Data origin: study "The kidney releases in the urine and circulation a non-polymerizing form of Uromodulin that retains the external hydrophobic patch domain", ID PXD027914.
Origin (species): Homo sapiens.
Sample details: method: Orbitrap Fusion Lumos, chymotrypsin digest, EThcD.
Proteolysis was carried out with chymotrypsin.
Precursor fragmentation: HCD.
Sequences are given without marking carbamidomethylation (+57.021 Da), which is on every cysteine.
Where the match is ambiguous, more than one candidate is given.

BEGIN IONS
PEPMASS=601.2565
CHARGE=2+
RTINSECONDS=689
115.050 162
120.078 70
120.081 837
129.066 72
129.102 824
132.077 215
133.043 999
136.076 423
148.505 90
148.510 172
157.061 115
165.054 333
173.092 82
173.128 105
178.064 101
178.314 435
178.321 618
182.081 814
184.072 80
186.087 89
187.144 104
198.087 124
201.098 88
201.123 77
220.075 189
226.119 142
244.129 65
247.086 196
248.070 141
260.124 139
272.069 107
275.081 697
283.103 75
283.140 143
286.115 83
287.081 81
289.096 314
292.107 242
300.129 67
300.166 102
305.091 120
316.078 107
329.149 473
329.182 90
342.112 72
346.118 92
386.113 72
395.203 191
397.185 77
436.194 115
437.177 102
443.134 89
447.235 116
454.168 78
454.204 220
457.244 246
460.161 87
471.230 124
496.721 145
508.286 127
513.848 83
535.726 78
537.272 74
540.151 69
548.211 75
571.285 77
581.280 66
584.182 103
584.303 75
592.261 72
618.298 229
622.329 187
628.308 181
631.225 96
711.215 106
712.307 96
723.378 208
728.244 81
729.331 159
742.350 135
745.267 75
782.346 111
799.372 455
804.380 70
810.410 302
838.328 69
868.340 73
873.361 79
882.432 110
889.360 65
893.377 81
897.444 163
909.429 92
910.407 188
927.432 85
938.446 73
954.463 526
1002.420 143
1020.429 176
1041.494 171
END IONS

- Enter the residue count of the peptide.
  A total of 11 residues.

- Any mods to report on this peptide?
  The answer is no.

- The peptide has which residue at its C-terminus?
  Tyrosine, i.e. Y.

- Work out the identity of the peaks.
  y1 182.081, y2 329.149, y3 457.244, y4 571.285, y5 628.308, y6 742.350, y7 799.372, y8 927.432, b2 115.050, b3 275.081, b5 460.161, b7 631.225, b8 745.267, b9 873.361, b10 1020.429, y7-NH3 782.346, y8-NH3 910.407, y9-NH3++ 535.726, b4-NH3 386.113, b5-NH3 443.134, b8-NH3 728.244, b10-H2O 1002.420, a3 247.086, int. NGN 286.115, int. QGN 300.129, int. GNK 300.166, int. GCQ 346.118, int. GNKF 447.235, imm F 120.081, imm C(cam) 133.043, imm Y 136.076

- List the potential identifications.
  GGCQGNGNKFY 0.99

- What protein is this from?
  Protein AMBP (AMBP, P02760), residues 318 to 328.

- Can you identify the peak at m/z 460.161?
  At m/z 460.161: b5, corresponding to the first 5 residues (GGCQG), charge 1+.

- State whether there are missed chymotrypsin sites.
  1, C-terminal to F10.